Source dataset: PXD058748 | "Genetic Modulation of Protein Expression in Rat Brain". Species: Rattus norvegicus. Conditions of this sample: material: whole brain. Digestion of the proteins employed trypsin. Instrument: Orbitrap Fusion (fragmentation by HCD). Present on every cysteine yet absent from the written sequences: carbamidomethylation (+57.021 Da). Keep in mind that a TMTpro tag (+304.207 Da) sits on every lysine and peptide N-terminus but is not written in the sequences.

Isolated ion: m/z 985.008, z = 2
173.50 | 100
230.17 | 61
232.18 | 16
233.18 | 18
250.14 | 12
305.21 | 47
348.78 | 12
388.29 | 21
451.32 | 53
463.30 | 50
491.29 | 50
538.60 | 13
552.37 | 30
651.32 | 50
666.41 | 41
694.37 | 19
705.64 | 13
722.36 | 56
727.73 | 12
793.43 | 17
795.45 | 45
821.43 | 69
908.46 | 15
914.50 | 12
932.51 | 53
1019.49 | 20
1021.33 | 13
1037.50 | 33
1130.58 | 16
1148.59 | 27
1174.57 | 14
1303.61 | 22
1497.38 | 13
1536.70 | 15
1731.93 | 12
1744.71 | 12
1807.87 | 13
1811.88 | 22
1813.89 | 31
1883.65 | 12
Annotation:
ion	m/z
whole tag	305.21
y1	451.32
a1	463.30
b1	491.29
y2	552.37
b2	651.32
y3	666.41
a3	694.37
b3	722.36
a4	793.43
y4	795.45
b4	821.43
b5	908.46
y5-H2O	914.50
y5	932.51
b6-H2O	1019.49
b6	1037.50
y7-H2O	1130.58
y7	1148.59
b7	1174.57
b8	1303.61
Peptide: WCAVSEHENTK
Posterior probability: 0.99
Elemental formula: C73[13C]14H135N19[15N]4O26S
Explained intensity: 64%
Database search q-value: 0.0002
Residues whose order the peaks leave open: none